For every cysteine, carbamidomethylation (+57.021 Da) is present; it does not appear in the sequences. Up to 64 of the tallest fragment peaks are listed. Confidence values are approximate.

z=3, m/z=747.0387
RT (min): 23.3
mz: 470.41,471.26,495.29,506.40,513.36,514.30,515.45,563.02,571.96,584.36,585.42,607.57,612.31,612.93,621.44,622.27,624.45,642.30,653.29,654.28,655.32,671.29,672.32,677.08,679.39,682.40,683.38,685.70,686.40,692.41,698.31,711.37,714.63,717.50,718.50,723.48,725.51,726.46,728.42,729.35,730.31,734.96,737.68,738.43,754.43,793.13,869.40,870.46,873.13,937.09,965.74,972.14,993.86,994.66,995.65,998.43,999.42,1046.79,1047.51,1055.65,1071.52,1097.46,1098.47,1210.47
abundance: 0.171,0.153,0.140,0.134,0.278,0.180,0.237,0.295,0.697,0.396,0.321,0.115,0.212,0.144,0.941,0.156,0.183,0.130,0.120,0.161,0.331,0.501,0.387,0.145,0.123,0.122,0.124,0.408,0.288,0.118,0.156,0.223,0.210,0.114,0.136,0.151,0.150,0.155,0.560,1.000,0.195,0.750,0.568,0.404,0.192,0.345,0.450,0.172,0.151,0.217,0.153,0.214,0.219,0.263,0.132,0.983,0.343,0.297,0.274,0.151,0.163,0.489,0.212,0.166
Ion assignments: [(998.43, "y8"), (621.44, "b12^2"), (571.96, "b11^2"), (1097.46, "y9"), (869.40, "y7"), (685.70, "b13^2"), (738.43, "b7-18"), (793.13, "b15^2"), (999.42, "y8 M+1"), (655.32, "y5"), (515.45, "b10^2"), (937.09, "b17^2"), (972.14, "y17^2"), (1098.47, "y9 M+1"), (754.43, "y6"), (870.46, "y7 M+1"), (1210.47, "y10"), (965.74, "b18^2"), (873.13, "b16^2"), (495.29, "y4")]
Ranked matches: {"APQHKGHTTALVEDVCQGYK": "99%"}
Modifications: only the fixed ones | Elemental formula: C96H151N29O31S | Mass error: +4.1 ppm | Neutral mass: 2238.094 Da | Residues the ladder does not order: A1-Q3, H4-A10, Y19-K20

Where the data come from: The mass spectrometer used was Orbitrap Fusion ETD, with CID as the fragmentation method. The fragment scans are low resolution (about ±0.5 m/z). Origin: chemical peptide synthesis.